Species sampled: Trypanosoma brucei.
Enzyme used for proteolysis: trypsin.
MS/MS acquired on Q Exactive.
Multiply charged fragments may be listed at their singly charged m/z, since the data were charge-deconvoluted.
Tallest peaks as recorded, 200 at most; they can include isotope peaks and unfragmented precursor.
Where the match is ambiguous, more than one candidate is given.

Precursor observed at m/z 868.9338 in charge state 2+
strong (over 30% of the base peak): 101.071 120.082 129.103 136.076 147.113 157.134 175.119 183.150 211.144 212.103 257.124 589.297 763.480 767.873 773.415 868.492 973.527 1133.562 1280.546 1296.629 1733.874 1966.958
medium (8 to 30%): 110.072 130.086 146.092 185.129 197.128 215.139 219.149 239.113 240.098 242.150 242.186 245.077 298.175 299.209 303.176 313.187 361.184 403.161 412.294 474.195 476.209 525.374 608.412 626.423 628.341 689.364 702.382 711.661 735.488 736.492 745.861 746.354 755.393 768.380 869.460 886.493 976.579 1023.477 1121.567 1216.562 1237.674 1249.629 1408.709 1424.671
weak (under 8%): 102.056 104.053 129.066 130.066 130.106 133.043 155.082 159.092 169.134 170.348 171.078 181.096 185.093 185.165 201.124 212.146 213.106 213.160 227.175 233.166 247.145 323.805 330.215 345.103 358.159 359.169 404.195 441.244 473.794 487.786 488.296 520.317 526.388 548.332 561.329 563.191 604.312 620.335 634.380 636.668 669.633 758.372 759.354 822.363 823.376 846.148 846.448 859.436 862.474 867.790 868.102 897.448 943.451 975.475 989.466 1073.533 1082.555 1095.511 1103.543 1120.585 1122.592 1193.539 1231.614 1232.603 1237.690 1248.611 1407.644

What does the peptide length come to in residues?
A total of 15 residues.

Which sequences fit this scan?
AIQQYC(cam)SIALLDADR (confident, 99%)

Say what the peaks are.
1133.562 = y10, 1296.629 = y11, 773.415 = y7, 175.119 = y1, 973.527 = y9, 589.297 = y5, 157.134 = a2, 101.071 = imm Q, 136.076 = imm Y, 767.873 = y13-H2O 2+, 768.380 = y13-H2O 2+ M+1, 1424.671 = y12, 702.382 = y6, 361.184 = y3, 313.187 = b3, 476.209 = y4, 185.129 = b2, 886.493 = y8, 755.393 = y7-H2O, 1407.644 = y12-NH3, 441.244 = b4, 133.043 = imm C(cam), 604.312 = b5

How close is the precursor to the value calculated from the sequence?
A theoretical m/z of 868.9354 puts the error at -1.9 ppm.

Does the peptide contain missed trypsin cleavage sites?
Missed cleavages: none.

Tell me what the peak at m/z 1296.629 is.
m/z 1296.629 = y11; the last 11 residues (YCSIALLDADR), charge 1+.